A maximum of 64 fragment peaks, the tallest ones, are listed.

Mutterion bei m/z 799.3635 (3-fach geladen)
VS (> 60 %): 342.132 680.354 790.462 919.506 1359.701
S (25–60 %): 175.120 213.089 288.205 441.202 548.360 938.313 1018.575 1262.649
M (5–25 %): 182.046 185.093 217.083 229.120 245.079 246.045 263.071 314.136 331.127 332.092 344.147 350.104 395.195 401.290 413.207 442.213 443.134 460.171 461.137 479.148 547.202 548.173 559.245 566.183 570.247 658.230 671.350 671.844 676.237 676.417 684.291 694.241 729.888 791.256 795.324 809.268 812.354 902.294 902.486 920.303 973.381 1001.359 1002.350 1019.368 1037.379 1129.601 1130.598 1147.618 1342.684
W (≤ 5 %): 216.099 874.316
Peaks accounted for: y1 175.120, PD-28 internal 185.093, PD internal 213.089, SQ internal 216.099, SE internal 217.083, EV internal 229.120, DE internal 245.079, b2 263.071, y2 288.205, SQD internal 331.127, b3-18 332.092, PDE internal 342.132, DEV internal 344.147, b3 350.104, y3 401.290, DEVP internal 441.202, ESQD internal 460.171, b4-18 461.137, b4 479.148, b5-18 548.173, y4 548.360, b5 566.183, PDEVE internal 570.247, y11-18^2 671.350, y11-17^2 671.844, y5 676.417, y11^2 680.354, PDEVEN internal 684.291, b6 694.241, y12^2 729.888, y6 790.462, b7-18 791.256, b7 809.268, b8-64 874.316, y7-17 902.486, y7 919.506, b8-18 920.303, b8 938.313, b9-64 973.381, y8 1018.575, b9-18 1019.368, b9 1037.379, y9-18 1129.601, y9-17 1130.598, y9 1147.618, y10 1262.649, y11-17 1342.684, y11 1359.701
Likeliest peptide: DM(ox)SESQDEVPDEVENQFILR - 99%
Modified residues: oxidation on M2; Error: +8.4 ppm; Bonds covered: 18 of 19; Organism: Homo sapiens

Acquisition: Biological source: Homo sapiens. Protein digestion was performed with trypsin. Frag. method: HCD.